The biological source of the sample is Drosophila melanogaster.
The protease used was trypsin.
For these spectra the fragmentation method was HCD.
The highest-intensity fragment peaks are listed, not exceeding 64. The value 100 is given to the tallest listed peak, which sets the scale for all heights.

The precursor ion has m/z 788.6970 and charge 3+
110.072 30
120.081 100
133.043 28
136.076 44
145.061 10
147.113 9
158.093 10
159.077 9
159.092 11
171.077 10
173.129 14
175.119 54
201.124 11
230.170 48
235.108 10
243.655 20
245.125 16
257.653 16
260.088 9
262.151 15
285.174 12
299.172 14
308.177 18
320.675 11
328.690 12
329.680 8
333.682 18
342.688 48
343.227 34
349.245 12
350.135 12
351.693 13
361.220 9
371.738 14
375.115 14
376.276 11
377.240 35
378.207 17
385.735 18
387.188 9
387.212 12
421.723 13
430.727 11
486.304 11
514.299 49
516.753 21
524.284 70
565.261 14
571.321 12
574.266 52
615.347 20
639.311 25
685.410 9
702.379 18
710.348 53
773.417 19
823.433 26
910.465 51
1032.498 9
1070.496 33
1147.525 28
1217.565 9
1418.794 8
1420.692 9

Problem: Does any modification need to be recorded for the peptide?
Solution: Yes, it is modified: a TMT 6/10/11-plex tag on the N-terminus and carbamidomethylation on C11.

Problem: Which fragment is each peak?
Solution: 110.07 [imm. H]; 120.08 [imm. F]; 133.04 [imm. C(cam)]; 136.08 [imm. Y]; 145.06 [int SG]; 158.09 [y1-17]; 159.08 [int SA]; 173.13 [int SL-28]; 175.12 [y1]; 201.12 [int SL]; 230.17 [whole tag]; 245.13 [y2-17]; 257.65 [b2(2+)]; 260.09 [int SGD]; 262.15 [y2]; 299.17 [b3-18(2+)]; 308.18 [b3(2+)]; 342.69 [b4-18(2+)]; 349.25 [a1]; 350.14 [int ADY]; 351.69 [b4(2+)]; 361.22 [y3]; 375.12 [int SGDD]; 377.24 [b1]; 378.21 [b5-18(2+)]; 387.19 [int SLAD]; 387.21 [b5(2+)]; 421.72 [b6-18(2+)]; 430.73 [b6(2+)]; 486.30 [a2]; 514.30 [b2]; 516.75 [b8(2+)]; 524.28 [y4]; 565.26 [b9-18(2+)]; 574.27 [b9(2+)]; 615.35 [b3]; 639.31 [y5]; 702.38 [b4]; 710.35 [y6]; 773.42 [b5]; 823.43 [y7]; 910.47 [y8]; 1032.50 [b8]; 1070.50 [y9]; 1147.53 [b9]; 1217.57 [y10]

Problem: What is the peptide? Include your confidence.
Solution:
1. (tmt)-FHTSASGDDFC(cam)SLADYVSR: 99%

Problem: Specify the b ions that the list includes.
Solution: b1, b2, b3, b4, b5, b6, b8 and b9.

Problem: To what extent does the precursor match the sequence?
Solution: The calculated m/z is 788.6970, so the error is 0.0 ppm.